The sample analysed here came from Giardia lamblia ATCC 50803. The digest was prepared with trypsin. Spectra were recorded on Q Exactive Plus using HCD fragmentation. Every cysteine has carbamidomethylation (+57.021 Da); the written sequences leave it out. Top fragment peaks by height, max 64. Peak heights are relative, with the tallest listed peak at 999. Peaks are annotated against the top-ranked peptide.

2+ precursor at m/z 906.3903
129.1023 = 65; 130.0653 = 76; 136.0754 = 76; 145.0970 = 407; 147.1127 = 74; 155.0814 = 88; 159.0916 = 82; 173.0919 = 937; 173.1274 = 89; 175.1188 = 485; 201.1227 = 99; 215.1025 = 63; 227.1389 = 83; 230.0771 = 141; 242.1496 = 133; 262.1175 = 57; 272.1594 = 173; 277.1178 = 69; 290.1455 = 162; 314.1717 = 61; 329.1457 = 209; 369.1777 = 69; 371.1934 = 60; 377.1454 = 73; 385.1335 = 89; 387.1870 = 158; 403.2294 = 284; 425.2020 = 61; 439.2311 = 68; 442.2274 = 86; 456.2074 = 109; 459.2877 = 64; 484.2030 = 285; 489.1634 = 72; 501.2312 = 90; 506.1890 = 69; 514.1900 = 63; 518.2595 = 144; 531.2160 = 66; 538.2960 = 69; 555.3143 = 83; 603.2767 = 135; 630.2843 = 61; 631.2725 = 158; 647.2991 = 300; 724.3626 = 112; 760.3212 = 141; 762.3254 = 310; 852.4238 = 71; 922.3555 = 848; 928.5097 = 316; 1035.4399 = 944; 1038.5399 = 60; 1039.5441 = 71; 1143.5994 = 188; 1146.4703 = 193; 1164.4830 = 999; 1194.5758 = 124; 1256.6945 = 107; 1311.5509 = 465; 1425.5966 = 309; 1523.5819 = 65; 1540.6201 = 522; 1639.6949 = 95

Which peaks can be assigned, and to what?
ion	m/z
y1	175.12
y2	290.15
y3	403.23
y4	518.26
y5	647.30
y6	762.33
y7	922.36
y8	1035.44
y9	1164.48
y10	1311.55
y11	1425.60
y12	1540.62
y13	1639.69
b2	173.09
b3	272.16
b4	387.19
b5	501.23
y9-H2O	1146.47
y12-NH3	1523.58
b2-H2O	155.08
b4-H2O	369.18
b5-NH3	484.20
b6-H2O	630.28
b6-NH3	631.27
b7-NH3	760.32
a2	145.10
internal VD	215.10
internal DN	230.08
internal NF	262.12
internal FE	277.12
internal VDN	329.15
internal DNF	377.15
internal DNFE	506.19

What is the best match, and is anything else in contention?
TAVDNFELCDEDIDR
Probability correct: 99%

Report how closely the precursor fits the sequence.
The deviation from the calculated m/z of 906.3913 is -1.1 ppm.

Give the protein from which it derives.
Uncharacterized protein (GL50803_004018, A0A644FAU9, Giardia intestinalis), residues 514 to 528.